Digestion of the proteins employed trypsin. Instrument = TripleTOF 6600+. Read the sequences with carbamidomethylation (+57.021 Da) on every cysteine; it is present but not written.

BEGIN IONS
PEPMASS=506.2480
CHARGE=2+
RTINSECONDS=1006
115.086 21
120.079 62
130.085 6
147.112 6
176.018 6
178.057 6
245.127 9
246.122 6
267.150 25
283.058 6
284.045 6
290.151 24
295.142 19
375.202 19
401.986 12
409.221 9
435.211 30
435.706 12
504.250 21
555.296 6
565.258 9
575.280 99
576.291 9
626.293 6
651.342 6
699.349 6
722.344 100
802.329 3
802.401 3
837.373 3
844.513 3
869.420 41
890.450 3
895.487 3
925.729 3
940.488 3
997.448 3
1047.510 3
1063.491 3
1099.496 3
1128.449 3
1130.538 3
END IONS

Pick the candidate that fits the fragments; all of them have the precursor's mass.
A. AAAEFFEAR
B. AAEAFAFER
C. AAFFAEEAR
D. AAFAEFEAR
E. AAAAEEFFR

C, AAFFAEEAR. Matches among the b and y ions: 4 for A, 3 for B, 8 for C, 6 for D and 3 for E.

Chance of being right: 99%
Assignments: 115.09 a2; 120.08 imm. F; 290.15 b3; 375.20 y3; 435.21 y7^2; 504.25 y4; 575.28 y5; 722.34 y6; 837.37 b8; 869.42 y7